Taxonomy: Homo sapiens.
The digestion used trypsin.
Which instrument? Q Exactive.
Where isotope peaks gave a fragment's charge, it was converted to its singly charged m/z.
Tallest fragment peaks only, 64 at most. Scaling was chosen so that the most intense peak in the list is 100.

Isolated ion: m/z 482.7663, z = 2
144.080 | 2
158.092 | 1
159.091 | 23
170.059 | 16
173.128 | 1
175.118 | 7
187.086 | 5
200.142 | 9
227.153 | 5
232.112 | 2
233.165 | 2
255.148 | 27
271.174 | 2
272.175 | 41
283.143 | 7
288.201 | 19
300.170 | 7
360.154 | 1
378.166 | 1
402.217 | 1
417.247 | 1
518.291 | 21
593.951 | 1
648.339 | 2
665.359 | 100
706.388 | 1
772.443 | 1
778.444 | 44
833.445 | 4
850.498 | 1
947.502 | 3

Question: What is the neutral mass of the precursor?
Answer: Evaluating 2 × (m/z − 1.00728) gives 963.518 Da.

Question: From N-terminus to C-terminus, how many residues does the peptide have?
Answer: Peptide length = 7 residues.

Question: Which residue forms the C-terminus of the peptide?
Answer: R, that is, arginine.

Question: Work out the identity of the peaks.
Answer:
175.12: y1 +R
288.20: y2 +I
417.25: y3 +E
518.29: y4 +T
665.36: y5 +F
778.44: y6 +L
300.17: b2 +WL
158.09: y1-NH3
271.17: y2-NH3
648.34: y5-NH3
272.18: a2
360.15: internal FTE-H2O
378.17: internal FTE
159.09: imm W

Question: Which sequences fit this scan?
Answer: WLFTEIR (99%)

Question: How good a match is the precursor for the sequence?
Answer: theoretical_mz=482.7662; error=+0.3 ppm.

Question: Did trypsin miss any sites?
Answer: No missed cleavages.